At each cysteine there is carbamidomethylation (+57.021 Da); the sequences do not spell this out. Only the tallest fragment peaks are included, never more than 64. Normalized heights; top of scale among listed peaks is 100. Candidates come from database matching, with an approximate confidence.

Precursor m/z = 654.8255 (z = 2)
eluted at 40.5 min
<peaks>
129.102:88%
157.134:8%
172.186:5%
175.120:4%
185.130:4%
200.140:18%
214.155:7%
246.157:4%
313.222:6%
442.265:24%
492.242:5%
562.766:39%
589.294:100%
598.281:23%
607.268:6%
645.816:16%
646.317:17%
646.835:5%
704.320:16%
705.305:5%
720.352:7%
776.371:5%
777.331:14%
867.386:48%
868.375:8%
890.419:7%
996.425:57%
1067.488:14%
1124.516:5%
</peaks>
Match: IAKEYDPESTR (confidence 99%)
Elemental formula: C56H89N15O21 | Explained intensity: 71% | Cleavages seen: 8 of 10 | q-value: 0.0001 | Precursor neutral mass: 1307.636 Da | Order taken from the database: E8-T10
Marked peaks: y5 at 589.29, y8 at 996.43, y7 at 867.39, y9^2+ at 562.77, b4 at 442.27, y10^2+ at 598.28, internal-AK at 200.14, prec-NH3^2+ at 646.32, y6 at 704.32, prec-H2O^2+ at 645.82, a2 at 157.13, b6 at 720.35, b3 at 313.22, y9 at 1124.52, y4 at 492.24, b2 at 185.13, y1 at 175.12

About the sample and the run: In terms of species, the sample is from Arabidopsis thaliana. Recorded for this sample: strain: Col-0; material: flower buds. The protein sample was treated with trypsin for digestion. Acquired on Q Exactive.